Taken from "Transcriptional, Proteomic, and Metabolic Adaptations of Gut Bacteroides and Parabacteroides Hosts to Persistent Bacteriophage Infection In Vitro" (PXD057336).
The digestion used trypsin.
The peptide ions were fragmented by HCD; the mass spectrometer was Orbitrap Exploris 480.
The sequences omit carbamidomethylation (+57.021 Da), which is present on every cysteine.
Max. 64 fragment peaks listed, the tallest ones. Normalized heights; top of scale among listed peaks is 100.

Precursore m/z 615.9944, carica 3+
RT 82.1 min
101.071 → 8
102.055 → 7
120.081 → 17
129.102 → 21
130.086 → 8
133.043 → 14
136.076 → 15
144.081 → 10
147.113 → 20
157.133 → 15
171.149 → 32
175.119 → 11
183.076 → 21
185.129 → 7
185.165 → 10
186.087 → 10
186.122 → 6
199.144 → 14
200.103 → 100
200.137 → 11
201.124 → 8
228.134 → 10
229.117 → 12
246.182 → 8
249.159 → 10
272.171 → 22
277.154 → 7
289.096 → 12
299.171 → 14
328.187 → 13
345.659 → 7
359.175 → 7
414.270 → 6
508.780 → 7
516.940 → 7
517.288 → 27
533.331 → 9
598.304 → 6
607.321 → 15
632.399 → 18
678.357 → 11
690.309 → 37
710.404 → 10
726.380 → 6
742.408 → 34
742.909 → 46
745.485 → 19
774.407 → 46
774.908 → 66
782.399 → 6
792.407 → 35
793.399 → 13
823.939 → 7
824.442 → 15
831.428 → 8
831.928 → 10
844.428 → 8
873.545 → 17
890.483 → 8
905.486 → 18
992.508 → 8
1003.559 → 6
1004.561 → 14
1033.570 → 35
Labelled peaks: 147.11 (y1) | 246.18 (y2) | 774.41 (y14²⁺) | 823.94 (y15²⁺) | 200.10 (b2) | 299.17 (b3) | 129.10 (y1-H2O) | 130.09 (y1-NH3) | 742.41 (y14-CH4SO²⁺) | 183.08 (b2-NH3) | 101.07 (immonium Q) | 120.08 (immonium F) | 742.91 (y14-CH4SO²⁺+i) | 774.91 (y14²⁺+i)
Proposed peptide: AQVPGFRPGM(+15.99)VPM(+15.99)SLVK
Chance of being right: 0.90
Mods: oxidation on M10 and oxidation on M13
Molecular formula: C82H136N22O22S2
Calculated mass: 1844.9641 Da
Precursor mass error: -1.5 ppm
Intensity explained: 39%
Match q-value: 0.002
Order taken from the database: A1-Q2, P4-L15
Apparently also in the isolation window: LDVLNAGEFVR, 2+, precursor 616.83. Ions: 175.12 (y1) | 229.12 (b2) | 328.19 (b3) | 607.32 (y5) | 678.36 (y6) | 905.49 (y8)